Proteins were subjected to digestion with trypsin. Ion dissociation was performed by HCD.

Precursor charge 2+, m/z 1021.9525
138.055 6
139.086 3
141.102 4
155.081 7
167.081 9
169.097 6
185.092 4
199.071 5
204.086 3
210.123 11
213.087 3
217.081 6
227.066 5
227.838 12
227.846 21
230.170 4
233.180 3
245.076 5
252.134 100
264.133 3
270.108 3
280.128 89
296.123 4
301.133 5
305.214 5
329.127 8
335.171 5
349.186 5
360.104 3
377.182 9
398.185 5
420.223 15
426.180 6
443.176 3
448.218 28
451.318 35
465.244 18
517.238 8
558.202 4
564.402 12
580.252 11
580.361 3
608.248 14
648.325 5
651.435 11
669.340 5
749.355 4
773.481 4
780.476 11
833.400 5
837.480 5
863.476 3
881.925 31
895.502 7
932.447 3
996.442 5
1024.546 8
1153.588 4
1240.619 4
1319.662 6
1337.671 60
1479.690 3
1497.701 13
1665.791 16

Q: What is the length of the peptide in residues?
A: 15 residues in total.

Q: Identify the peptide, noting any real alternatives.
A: [+42.0106]-AS[+79.9663]PPAC[+57.0215]PSEEDESLK[+304.2071]
Certainty: very strong

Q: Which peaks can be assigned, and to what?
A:
451.318,y1
564.402,y2
651.435,y3
780.476,y4
895.502,y5
1024.546,y6
1153.588,y7
1240.619,y8
1337.671,y9
669.340,y9^2
1497.701,y10
749.355,y10^2
1665.791,y12
833.400,y12^2
881.925,y13^2
1319.662,y9-H2O
1479.690,y10-H2O
280.128,b3-H3PO4
377.182,b4-H3PO4
448.218,b5-H3PO4
608.248,b6-H3PO4
141.102,PA-CO internal
167.081,PS-H2O internal
169.097,PA internal
185.092,PS internal
199.071,SE-H2O internal
217.081,SE internal
227.066,ED-H2O internal
245.076,ED internal
329.127,PAC[+57.0215] internal
426.180,PPAC[+57.0215] internal
443.176,PSEE internal
558.202,PSEED internal
305.214,cleaved tag

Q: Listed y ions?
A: y1, y2, y3, y4, y5, y6, y7, y8, y9, y10, y12 and y13.

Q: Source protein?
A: cAMP-dependent protein kinase type I-beta regulatory subunit (PRKAR1B, P31321), residues 2 to 16.

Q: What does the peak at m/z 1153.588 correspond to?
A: The m/z 1153.588 peak is y7, meaning the last 7 residues (EEDESLK), charge 1+.